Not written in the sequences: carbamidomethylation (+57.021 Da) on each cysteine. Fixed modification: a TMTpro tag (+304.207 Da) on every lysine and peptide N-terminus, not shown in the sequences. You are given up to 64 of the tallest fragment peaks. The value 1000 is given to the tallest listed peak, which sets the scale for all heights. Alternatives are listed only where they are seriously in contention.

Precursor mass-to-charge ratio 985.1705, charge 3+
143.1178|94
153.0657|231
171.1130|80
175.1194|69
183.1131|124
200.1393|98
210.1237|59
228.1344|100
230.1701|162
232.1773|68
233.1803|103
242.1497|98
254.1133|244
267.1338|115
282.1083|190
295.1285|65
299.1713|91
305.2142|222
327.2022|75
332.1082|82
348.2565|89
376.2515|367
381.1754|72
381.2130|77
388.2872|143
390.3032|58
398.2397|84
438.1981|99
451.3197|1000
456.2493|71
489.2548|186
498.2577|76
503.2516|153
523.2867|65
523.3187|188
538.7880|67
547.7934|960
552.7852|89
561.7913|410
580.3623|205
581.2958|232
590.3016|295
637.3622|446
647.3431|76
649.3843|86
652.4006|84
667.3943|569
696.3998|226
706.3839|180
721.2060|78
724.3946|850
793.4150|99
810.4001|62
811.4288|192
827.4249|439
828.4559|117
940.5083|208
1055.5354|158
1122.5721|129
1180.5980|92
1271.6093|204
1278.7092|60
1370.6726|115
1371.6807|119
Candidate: AFNSSM(+15.99)EVGIQVVSEDLCSEK
Confidence: 90%
Theoretical neutral mass: 2952.4706 Da
Explained intensity: 58%
Bond coverage: 13 of 20
Residues the ladder does not order: M6-V12, S14-E15
Ions assigned:
internal-GI-CO 143.1178
internal-GI 171.1130
internal-QV-CO 200.1393
internal-QV 228.1344
internal-IQ 242.1497
internal-GIQ 299.1713
tag ion 305.2142
internal-QVV 327.2022
internal-SED 332.1082
a1 348.2565
b1 376.2515
internal-VGIQ 398.2397
y1 451.3197
b2 523.3187
y2 580.3623
b3 637.3622
y3-H2O 649.3843
y3 667.3943
a4 696.3998
b4-H2O 706.3839
b4 724.3946
b5-H2O 793.4150
y4-NH3 810.4001
b5 811.4288
y4 827.4249
y5 940.5083
y6 1055.5354
b8-CH4SO 1122.5721
y8 1271.6093
y9 1370.6726
y9 iso1 1371.6807

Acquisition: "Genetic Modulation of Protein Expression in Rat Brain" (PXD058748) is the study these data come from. Species: Rattus norvegicus. The sample: material: whole brain. The digest was prepared with trypsin. Recorded with HCD fragmentation (instrument: Orbitrap Fusion).